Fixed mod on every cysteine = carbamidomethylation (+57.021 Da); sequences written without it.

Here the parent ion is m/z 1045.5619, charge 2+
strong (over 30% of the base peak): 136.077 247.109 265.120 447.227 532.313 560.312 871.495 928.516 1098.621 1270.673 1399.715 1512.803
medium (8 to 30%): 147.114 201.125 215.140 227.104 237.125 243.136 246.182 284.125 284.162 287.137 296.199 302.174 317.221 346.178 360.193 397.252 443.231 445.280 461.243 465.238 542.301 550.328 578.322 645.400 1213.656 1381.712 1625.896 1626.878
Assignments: y(1) = 147.11, y(2) = 246.18, y(3) = 317.22, y(4) = 445.28, y(5) = 532.31, y(6) = 645.40, y(8) = 871.50, y(9) = 928.52, y(11) = 1098.62, y(12) = 1213.66, y(13) = 1270.67, y(14) = 1399.72, y(15) = 1512.80, y(16) = 1625.90, b(2) = 265.12, b(4) = 465.24, b(5) = 578.32, y(14)-H2O = 1381.71, b(2)-H2O = 247.11, b(3)-H2O = 346.18, b(4)-H2O = 447.23, b(5)-H2O = 560.31, a(2) = 237.13, a(5) = 550.33, TV internal = 201.13, TL internal = 215.14, PE internal = 227.10, IE internal = 243.14, GPE internal = 284.13, TVT-H2O internal = 284.16, SQA internal = 287.14, TVT internal = 302.17, Imm-Y = 136.08
Assignment: YTVTLIEGDGIGPEISQAVK (0.99)
Elemental formula: C93H152N22O32
Theoretical neutral mass: 2089.0943 Da
Cleavages seen: 15 of 19
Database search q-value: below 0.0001
From protein: Isocitrate dehydrogenase [NAD] subunit 2, mitochondrial (IDH2, A0A1D8PGS5)
Location: 38-57
Measured neutral mass: 2089.109 Da
Residues the ladder does not order: Y1-T2, V3-T4, G10-I11, P13-E14

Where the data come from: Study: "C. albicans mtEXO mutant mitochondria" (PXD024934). The sample material stems from Candida albicans. Sample details: material: isolated mitochondria; extract: FASP trypsin digest. Enzymatic digestion was performed using trypsin. Fragmentation: HCD; instrument: LTQ Orbitrap Elite.